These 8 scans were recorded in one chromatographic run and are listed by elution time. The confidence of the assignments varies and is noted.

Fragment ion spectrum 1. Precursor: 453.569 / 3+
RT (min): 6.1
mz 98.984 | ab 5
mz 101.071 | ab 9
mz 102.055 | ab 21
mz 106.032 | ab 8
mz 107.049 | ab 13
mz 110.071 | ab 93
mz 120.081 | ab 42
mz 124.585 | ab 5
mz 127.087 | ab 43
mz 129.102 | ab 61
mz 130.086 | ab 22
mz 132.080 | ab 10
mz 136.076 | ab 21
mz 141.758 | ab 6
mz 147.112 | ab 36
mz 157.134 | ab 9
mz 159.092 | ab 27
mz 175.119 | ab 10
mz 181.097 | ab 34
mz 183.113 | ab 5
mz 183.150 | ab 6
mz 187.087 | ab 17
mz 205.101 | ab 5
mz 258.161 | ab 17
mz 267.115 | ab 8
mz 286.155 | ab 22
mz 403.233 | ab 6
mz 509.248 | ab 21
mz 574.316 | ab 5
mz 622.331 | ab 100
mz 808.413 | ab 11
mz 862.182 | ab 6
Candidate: no reliable match

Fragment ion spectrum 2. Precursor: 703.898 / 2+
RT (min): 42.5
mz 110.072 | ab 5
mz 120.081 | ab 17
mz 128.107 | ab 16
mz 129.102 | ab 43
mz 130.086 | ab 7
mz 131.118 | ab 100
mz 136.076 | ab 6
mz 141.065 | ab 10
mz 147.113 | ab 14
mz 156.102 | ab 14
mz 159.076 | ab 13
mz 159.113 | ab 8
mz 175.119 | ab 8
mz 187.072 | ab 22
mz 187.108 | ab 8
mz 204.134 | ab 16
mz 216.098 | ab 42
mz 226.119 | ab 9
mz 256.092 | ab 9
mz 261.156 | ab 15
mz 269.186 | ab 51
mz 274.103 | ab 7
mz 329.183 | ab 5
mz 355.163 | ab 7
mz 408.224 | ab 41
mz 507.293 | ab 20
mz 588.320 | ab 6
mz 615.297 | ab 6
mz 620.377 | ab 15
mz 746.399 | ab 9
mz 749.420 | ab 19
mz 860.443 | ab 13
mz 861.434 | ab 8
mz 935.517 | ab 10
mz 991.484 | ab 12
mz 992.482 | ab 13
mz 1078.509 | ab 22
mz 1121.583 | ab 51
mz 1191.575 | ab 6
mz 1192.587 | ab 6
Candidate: TLKESVLENFKV [65%] / other [35%]
Peak annotations:
mz 110.072 | ab 5 | id unknown
mz 120.081 | ab 17 | id imm. F
mz 128.107 | ab 16 | id unknown
mz 129.102 | ab 43 | id unknown
mz 130.086 | ab 7 | id unknown
mz 131.118 | ab 100 | id unknown
mz 136.076 | ab 6 | id unknown
mz 141.065 | ab 10 | id unknown
mz 147.113 | ab 14 | id unknown
mz 156.102 | ab 14 | id unknown
mz 159.076 | ab 13 | id unknown
mz 159.113 | ab 8 | id unknown
mz 175.119 | ab 8 | id unknown
mz 187.072 | ab 22 | id unknown
mz 187.108 | ab 8 | id unknown
mz 204.134 | ab 16 | id unknown
mz 216.098 | ab 42 | id unknown
mz 226.119 | ab 9 | id unknown
mz 256.092 | ab 9 | id unknown
mz 261.156 | ab 15 | id unknown
mz 269.186 | ab 51 | id unknown
mz 274.103 | ab 7 | id unknown
mz 329.183 | ab 5 | id unknown
mz 355.163 | ab 7 | id unknown
mz 408.224 | ab 41 | id unknown
mz 507.293 | ab 20 | id y4
mz 588.320 | ab 6 | id y10-NH3^2
mz 615.297 | ab 6 | id unknown
mz 620.377 | ab 15 | id unknown
mz 746.399 | ab 9 | id unknown
mz 749.420 | ab 19 | id y6
mz 860.443 | ab 13 | id unknown
mz 861.434 | ab 8 | id unknown
mz 935.517 | ab 10 | id y8
mz 991.484 | ab 12 | id unknown
mz 992.482 | ab 13 | id unknown
mz 1078.509 | ab 22 | id unknown
mz 1121.583 | ab 51 | id unknown
mz 1191.575 | ab 6 | id unknown
mz 1192.587 | ab 6 | id unknown

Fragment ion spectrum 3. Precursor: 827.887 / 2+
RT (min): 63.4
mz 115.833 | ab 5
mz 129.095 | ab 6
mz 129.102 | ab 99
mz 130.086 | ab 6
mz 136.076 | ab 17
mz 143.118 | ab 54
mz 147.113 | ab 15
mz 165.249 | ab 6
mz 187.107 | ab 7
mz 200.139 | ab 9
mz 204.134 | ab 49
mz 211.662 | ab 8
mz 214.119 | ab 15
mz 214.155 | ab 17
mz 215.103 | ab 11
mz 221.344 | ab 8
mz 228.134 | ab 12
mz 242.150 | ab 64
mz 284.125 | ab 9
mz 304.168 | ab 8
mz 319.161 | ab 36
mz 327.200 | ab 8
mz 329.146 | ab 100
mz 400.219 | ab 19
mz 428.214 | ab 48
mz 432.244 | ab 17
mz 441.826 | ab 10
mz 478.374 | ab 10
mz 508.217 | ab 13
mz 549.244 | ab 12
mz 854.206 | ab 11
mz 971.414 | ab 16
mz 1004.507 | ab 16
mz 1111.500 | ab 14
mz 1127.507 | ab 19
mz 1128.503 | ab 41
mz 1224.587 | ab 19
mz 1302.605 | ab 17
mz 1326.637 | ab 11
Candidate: not identified

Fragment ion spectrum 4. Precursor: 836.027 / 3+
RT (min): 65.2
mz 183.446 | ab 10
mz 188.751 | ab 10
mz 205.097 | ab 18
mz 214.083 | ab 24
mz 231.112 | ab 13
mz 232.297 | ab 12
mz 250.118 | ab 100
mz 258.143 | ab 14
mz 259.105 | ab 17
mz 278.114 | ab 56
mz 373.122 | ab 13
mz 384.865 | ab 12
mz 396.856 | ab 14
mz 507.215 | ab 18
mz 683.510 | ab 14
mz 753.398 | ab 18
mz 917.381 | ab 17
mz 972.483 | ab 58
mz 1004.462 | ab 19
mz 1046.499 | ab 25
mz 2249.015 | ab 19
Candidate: no reliable match

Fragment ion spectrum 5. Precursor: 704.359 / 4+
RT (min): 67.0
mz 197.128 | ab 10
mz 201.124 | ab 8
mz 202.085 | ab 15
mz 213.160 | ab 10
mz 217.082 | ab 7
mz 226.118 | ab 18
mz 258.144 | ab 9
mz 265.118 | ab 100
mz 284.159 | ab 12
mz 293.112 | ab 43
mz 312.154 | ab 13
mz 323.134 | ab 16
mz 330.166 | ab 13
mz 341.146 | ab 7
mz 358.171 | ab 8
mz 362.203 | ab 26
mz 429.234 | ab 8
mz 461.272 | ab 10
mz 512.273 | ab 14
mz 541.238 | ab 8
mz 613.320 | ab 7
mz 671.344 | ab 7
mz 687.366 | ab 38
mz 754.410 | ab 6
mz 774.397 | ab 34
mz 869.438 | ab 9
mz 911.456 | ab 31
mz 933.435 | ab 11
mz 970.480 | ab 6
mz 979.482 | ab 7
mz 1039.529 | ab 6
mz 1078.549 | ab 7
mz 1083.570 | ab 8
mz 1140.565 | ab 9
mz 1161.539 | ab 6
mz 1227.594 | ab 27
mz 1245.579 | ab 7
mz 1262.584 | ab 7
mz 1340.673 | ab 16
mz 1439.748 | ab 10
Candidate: unassigned

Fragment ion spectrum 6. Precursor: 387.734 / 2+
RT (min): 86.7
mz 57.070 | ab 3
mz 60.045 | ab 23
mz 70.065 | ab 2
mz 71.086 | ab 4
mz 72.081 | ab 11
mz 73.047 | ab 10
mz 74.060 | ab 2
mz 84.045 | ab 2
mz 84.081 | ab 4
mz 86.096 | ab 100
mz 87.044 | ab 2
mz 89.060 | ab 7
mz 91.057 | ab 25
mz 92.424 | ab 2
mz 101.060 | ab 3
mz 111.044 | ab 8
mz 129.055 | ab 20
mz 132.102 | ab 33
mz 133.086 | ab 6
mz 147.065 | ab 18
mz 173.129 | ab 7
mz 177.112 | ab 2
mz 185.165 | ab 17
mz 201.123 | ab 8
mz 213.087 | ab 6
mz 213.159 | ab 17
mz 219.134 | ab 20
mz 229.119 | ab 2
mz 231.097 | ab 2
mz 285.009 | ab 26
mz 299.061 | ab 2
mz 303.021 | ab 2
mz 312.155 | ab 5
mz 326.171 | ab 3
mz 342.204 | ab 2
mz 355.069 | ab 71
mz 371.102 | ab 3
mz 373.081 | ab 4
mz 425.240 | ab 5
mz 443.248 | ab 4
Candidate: LVETISL [75%] / other [25%]
Peak annotations:
mz 57.070 | ab 3 | id unknown
mz 60.045 | ab 23 | id imm. S
mz 70.065 | ab 2 | id unknown
mz 71.086 | ab 4 | id unknown
mz 72.081 | ab 11 | id imm. V
mz 73.047 | ab 10 | id unknown
mz 74.060 | ab 2 | id imm. T
mz 84.045 | ab 2 | id imm. E-H2O
mz 84.081 | ab 4 | id unknown
mz 86.096 | ab 100 | id imm. L/I
mz 87.044 | ab 2 | id unknown
mz 89.060 | ab 7 | id unknown
mz 91.057 | ab 25 | id unknown
mz 92.424 | ab 2 | id unknown
mz 101.060 | ab 3 | id unknown
mz 111.044 | ab 8 | id unknown
mz 129.055 | ab 20 | id unknown
mz 132.102 | ab 33 | id y1
mz 133.086 | ab 6 | id unknown
mz 147.065 | ab 18 | id unknown
mz 173.129 | ab 7 | id unknown
mz 177.112 | ab 2 | id unknown
mz 185.165 | ab 17 | id a2
mz 201.123 | ab 8 | id y2-H2O
mz 213.087 | ab 6 | id internal ET-H2O
mz 213.159 | ab 17 | id b2
mz 219.134 | ab 20 | id y2
mz 229.119 | ab 2 | id internal VE
mz 231.097 | ab 2 | id internal ET
mz 285.009 | ab 26 | id unknown
mz 299.061 | ab 2 | id unknown
mz 303.021 | ab 2 | id unknown
mz 312.155 | ab 5 | id unknown
mz 326.171 | ab 3 | id unknown
mz 342.204 | ab 2 | id b3
mz 355.069 | ab 71 | id unknown
mz 371.102 | ab 3 | id unknown
mz 373.081 | ab 4 | id unknown
mz 425.240 | ab 5 | id b4-H2O
mz 443.248 | ab 4 | id b4

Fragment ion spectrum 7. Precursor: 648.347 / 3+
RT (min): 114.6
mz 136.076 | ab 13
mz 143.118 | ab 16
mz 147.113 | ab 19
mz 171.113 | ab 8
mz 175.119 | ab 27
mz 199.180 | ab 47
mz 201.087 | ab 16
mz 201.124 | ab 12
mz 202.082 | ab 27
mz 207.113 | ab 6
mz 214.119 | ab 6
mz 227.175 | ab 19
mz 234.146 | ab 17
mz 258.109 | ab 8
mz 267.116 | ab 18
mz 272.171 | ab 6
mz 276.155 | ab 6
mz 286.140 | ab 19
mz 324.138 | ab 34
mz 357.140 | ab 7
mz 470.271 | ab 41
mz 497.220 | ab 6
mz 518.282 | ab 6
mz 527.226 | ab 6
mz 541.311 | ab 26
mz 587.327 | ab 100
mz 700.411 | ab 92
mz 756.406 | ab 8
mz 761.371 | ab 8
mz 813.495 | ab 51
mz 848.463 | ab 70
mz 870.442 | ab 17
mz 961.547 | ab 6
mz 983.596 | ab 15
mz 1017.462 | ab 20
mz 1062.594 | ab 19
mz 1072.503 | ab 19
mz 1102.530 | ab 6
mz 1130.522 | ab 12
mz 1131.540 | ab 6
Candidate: no peptide assigned

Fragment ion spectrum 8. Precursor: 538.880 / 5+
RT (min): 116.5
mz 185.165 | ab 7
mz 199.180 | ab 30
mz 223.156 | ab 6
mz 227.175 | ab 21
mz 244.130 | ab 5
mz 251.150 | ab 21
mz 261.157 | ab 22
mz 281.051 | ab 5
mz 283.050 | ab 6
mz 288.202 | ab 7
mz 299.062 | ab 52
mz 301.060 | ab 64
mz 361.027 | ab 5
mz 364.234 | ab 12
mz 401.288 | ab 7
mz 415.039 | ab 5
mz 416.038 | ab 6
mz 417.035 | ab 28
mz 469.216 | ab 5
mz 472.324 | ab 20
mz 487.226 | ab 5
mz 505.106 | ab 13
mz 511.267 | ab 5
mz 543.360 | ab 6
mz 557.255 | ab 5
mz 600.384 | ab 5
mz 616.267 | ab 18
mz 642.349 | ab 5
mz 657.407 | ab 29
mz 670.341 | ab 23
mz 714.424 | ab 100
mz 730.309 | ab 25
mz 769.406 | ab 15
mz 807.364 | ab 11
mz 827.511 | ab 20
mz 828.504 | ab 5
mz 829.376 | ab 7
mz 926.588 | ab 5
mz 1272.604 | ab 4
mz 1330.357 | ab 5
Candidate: ERSNENVLLILHLAGSHGPNYDNK [90%]
Peak annotations:
mz 185.165 | ab 7 | id unknown
mz 199.180 | ab 30 | id unknown
mz 223.156 | ab 6 | id unknown
mz 227.175 | ab 21 | id unknown
mz 244.130 | ab 5 | id y2-NH3
mz 251.150 | ab 21 | id unknown
mz 261.157 | ab 22 | id y2
mz 281.051 | ab 5 | id unknown
mz 283.050 | ab 6 | id unknown
mz 288.202 | ab 7 | id unknown
mz 299.062 | ab 52 | id unknown
mz 301.060 | ab 64 | id unknown
mz 361.027 | ab 5 | id unknown
mz 364.234 | ab 12 | id unknown
mz 401.288 | ab 7 | id unknown
mz 415.039 | ab 5 | id unknown
mz 416.038 | ab 6 | id unknown
mz 417.035 | ab 28 | id unknown
mz 469.216 | ab 5 | id b4-H2O
mz 472.324 | ab 20 | id unknown
mz 487.226 | ab 5 | id b4
mz 505.106 | ab 13 | id unknown
mz 511.267 | ab 5 | id unknown
mz 543.360 | ab 6 | id unknown
mz 557.255 | ab 5 | id unknown
mz 600.384 | ab 5 | id unknown
mz 616.267 | ab 18 | id b5
mz 642.349 | ab 5 | id unknown
mz 657.407 | ab 29 | id unknown
mz 670.341 | ab 23 | id unknown
mz 714.424 | ab 100 | id unknown
mz 730.309 | ab 25 | id b6
mz 769.406 | ab 15 | id unknown
mz 807.364 | ab 11 | id y7
mz 827.511 | ab 20 | id unknown
mz 828.504 | ab 5 | id unknown
mz 829.376 | ab 7 | id b7
mz 926.588 | ab 5 | id unknown
mz 1272.604 | ab 4 | id y12
mz 1330.357 | ab 5 | id unknown

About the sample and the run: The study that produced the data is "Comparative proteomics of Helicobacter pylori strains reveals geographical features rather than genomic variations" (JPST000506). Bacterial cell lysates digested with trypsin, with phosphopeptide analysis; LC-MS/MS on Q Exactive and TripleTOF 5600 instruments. The digestion used trypsin.